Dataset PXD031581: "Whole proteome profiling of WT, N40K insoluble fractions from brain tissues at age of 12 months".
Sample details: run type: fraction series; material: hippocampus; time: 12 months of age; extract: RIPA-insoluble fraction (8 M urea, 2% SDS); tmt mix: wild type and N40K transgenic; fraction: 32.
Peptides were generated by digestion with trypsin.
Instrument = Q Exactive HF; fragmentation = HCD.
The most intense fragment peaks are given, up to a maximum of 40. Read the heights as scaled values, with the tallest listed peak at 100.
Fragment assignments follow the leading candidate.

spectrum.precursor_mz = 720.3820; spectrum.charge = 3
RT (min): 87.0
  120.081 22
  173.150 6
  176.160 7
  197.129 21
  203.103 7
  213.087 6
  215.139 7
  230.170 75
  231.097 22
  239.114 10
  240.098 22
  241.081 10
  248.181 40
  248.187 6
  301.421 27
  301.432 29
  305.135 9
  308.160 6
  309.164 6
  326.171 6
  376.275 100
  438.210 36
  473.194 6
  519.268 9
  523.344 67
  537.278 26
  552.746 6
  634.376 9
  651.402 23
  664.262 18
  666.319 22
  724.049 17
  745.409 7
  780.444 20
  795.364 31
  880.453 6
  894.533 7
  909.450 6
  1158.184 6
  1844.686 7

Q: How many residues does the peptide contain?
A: Length: 16 residues.

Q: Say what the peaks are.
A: [(120.081, "F immonium"), (197.129, "LT-H2O internal"), (203.103, "TE-CO internal"), (213.087, "TE-H2O internal"), (215.139, "LT internal"), (230.170, "cleaved tag"), (231.097, "TE internal"), (239.114, "b2"), (376.275, "y1"), (438.210, "b4"), (519.268, "b5-H2O"), (523.344, "y2"), (537.278, "b5"), (634.376, "y3-NH3"), (651.402, "y3"), (666.319, "b6"), (780.444, "y4"), (795.364, "b7")]

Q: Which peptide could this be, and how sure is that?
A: HTQAVEELTEQLEQFK(tmt) - secure, 99%

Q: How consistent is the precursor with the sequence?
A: By calculation the m/z is 720.3776, which means an error of +6.1 ppm.

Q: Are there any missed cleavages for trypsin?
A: Count: 0.